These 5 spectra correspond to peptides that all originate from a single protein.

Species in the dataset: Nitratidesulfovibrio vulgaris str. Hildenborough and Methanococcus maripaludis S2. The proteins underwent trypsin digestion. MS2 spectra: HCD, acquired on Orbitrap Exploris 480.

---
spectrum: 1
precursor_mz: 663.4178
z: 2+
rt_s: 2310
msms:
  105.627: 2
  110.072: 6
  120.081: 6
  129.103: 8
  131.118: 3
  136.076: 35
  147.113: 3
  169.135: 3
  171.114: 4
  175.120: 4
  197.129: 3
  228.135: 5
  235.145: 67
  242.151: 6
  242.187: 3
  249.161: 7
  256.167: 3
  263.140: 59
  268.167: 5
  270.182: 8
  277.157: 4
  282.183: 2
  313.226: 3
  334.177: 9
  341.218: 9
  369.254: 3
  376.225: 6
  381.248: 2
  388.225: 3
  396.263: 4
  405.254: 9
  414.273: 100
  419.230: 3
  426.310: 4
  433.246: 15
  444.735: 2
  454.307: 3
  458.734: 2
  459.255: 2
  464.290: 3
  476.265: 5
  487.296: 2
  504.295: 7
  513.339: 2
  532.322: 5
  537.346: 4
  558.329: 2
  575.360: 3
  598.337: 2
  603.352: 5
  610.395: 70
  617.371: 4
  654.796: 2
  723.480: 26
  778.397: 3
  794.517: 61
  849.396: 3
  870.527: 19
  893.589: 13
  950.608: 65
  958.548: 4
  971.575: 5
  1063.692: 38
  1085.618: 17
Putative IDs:
#1 VYLGVALPVPGLK - 0.99
Marked peaks: 129.103: y1-H2O; 136.076: imm. Y; 147.113: y1; 169.135: PV-CO internal; 171.114: LG internal; 197.129: PV internal; 228.135: GVA internal; 235.145: a2; 242.187: y2-H2O; 249.161: YL-CO internal; 263.140: b2; 268.167: PGL internal; 270.182: LGV internal; 277.157: YL internal; 282.183: ALP internal; 334.177: YLG internal; 341.218: LGVA internal; 376.225: b3; 396.263: y4-H2O; 405.254: a4; 414.273: y4; 433.246: b4; 464.290: PVPGL internal; 513.339: y5; 575.360: a6; 603.352: b6; 610.395: y6; 723.480: y7; 794.517: y8; 893.589: y9; 950.608: y10; 1063.692: y11

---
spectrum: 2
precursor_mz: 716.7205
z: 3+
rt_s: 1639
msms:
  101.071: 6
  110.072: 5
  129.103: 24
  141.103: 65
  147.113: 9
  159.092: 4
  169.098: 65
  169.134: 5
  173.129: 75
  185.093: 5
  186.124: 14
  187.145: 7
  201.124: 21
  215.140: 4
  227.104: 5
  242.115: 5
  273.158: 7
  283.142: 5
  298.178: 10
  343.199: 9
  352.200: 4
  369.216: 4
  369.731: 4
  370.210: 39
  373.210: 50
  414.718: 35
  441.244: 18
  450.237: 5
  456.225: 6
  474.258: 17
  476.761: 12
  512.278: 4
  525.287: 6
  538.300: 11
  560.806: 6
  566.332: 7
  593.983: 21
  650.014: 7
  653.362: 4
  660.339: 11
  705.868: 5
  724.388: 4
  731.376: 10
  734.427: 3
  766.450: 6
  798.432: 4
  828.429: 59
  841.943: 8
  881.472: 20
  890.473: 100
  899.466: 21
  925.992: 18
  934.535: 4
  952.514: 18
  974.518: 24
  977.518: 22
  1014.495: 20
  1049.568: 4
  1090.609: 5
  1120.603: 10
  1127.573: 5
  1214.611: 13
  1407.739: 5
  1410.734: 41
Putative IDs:
#1 SLPAPSGKPVSLDAPAWTPEK - 0.99
Marked peaks: 129.103: y1-H2O; 141.103: PA-CO internal; 147.113: y1; 159.092: imm. W; 169.098: PA internal; 173.129: a2; 185.093: PS internal; 186.124: GK internal; 201.124: b2; 227.104: PE internal; 242.115: PSG internal; 273.158: SGK internal; 298.178: b3; 369.216: b4; 370.210: PSGK internal; 373.210: y3; 414.718: y7²⁺; 450.237: y8²⁺; 456.225: PAWT internal; 474.258: y4; 512.278: PVSLD internal; 538.300: PAPSGK internal; 566.332: PSGKPV internal; 650.014: y19³⁺; 660.339: y5; 705.868: y13²⁺; 731.376: y6; 798.432: y15²⁺; 828.429: y7; 841.943: y16²⁺; 881.472: y17-H2O²⁺; 890.473: y17²⁺; 899.466: y8; 925.992: y18²⁺; 934.535: b10; 974.518: y19²⁺; 1014.495: y9; 1127.573: y10; 1214.611: y11; 1410.734: y13

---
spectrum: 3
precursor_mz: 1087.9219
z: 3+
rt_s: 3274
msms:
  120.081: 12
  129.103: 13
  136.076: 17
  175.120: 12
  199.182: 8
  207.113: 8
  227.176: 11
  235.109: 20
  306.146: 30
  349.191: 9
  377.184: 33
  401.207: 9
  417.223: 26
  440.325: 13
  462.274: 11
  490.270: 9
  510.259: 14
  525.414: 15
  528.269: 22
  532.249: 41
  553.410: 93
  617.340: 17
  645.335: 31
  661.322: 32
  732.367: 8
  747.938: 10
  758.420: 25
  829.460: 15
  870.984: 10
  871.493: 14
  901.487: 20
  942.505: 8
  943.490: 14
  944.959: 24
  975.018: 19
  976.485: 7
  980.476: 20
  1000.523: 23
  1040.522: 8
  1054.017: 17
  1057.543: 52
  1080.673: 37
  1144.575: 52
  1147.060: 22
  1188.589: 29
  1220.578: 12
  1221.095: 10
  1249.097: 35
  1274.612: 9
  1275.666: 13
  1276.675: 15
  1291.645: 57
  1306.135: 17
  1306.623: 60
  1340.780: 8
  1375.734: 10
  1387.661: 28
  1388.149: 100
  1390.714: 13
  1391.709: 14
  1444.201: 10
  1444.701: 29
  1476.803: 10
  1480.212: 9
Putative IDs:
#1 KVVLIPDTTLPYTALDMVFSGGNALLDQNR - 0.99
Marked peaks: 120.081: imm. F; 136.076: imm. Y; 175.120: y1; 199.182: LI-CO internal; 227.176: LI internal; 401.207: TALD internal; 417.223: y3; 440.325: b4; 525.414: a5; 528.269: PDTTL internal; 532.249: y4; 553.410: b5; 645.335: y5; 661.322: PYTALD internal; 747.938: b14-H2O²⁺; 758.420: y6; 829.460: y7; 1000.523: y9; 1040.522: y10-NH3; 1057.543: y10; 1080.673: b10; 1144.575: y11; 1274.612: y12-NH3; 1291.645: y12; 1340.780: b12; 1390.714: y13; 1391.709: y13 M+1
Further peaks fit a co-eluting peptide: YAAAIYNGFWFAPEREAMQAMIDVSQQR/3 at m/z 1088.52, with 235.109: b2; 306.146: b3; 377.184: b4; 490.270: b5; 617.340: y5; 732.367: y6; 1306.623: y11

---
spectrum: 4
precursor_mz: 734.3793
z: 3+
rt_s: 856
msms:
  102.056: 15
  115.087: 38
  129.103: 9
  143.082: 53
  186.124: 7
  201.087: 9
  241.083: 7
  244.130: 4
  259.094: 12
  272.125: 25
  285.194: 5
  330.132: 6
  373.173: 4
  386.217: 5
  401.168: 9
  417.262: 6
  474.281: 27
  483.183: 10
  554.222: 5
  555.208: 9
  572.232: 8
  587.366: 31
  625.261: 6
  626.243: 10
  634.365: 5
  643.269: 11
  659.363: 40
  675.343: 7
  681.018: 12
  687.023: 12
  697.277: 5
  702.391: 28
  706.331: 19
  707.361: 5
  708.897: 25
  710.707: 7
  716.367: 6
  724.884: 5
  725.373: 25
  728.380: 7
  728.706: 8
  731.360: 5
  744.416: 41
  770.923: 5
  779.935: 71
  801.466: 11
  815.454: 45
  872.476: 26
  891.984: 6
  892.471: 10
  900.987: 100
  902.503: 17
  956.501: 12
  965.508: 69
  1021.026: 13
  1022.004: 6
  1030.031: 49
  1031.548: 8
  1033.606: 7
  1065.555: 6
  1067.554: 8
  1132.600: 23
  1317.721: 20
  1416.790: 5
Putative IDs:
#1 AAEEGNAAAVGKTETVDLGGGRK - 0.99
Marked peaks: 102.056: imm. E; 115.087: a2; 129.103: y1-H2O; 143.082: b2; 186.124: GK internal; 201.087: AE internal; 241.083: EE-H2O internal; 244.130: a3; 259.094: EE internal; 272.125: b3; 285.194: VGK internal; 330.132: AEE internal; 373.173: a4; 401.168: b4; 417.262: y4; 474.281: y5; 554.222: b6-H2O; 555.208: b6-NH3; 572.232: b6; 587.366: y6; 625.261: b7-H2O; 626.243: b7-NH3; 643.269: b7; 659.363: y13²⁺; 687.023: y21³⁺; 697.277: b8-NH3; 702.391: y7; 708.897: y14²⁺; 728.380: p-H2O³⁺; 728.706: p-NH3³⁺; 744.416: y15²⁺; 770.923: y16-H2O²⁺; 779.935: y16²⁺; 801.466: y8; 815.454: y17²⁺; 872.476: y18²⁺; 891.984: y19-H2O²⁺; 892.471: y19-NH3²⁺; 900.987: y19²⁺; 902.503: y9; 956.501: y20-H2O²⁺; 965.508: y20²⁺; 1021.026: y21-H2O²⁺; 1030.031: y21²⁺; 1031.548: y10; 1065.555: y22²⁺; 1132.600: y11; 1317.721: y13; 1416.790: y14

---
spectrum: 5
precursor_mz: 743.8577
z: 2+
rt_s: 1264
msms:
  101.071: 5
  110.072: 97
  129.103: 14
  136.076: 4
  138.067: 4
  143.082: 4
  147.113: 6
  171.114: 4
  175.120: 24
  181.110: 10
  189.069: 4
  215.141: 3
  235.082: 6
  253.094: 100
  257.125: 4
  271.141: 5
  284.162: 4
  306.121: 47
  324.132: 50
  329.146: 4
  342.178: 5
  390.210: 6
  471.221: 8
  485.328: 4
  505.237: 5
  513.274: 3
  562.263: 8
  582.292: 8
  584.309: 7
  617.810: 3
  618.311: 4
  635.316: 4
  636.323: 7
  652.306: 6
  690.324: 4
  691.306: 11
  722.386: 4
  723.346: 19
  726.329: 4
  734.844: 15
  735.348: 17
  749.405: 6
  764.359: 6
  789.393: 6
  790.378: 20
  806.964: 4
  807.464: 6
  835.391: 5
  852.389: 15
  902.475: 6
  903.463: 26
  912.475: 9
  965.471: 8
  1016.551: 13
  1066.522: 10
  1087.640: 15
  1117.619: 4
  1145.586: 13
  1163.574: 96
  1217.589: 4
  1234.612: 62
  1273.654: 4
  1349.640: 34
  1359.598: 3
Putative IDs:
#1 HDAPTLEAFQSDR - 0.99
Marked peaks: 101.071: imm. Q; 110.072: imm. H; 175.120: y1; 215.141: TL internal; 235.082: b2-H2O; 253.094: b2; 306.121: b3-H2O; 324.132: b3; 505.237: y4; 582.292: y10²⁺; 617.810: y11²⁺; 618.311: y11²⁺ M+1; 635.316: b6; 652.306: y5; 723.346: y6; 734.844: p-H2O²⁺; 735.348: p-H2O²⁺ M+1; 764.359: b7; 835.391: b8; 852.389: y7; 965.471: y8; 1066.522: y9; 1163.574: y10; 1217.589: y11-NH3; 1234.612: y11; 1349.640: y12

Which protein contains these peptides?
Peptidase, M16 family (DVU_1430, Q72C54, Nitratidesulfovibrio vulgaris).

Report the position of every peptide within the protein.
VYLGVALPVPGLK (265-277), AAEEGNAAAVGKTETVDLGGGRK (456-478), KVVLIPDTTLPYTALDMVFSGGNALLDQNR (478-507), HDAPTLEAFQSDR (525-537), SLPAPSGKPVSLDAPAWTPEK (668-688).

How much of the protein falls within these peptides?
99 of 868 residues (11%).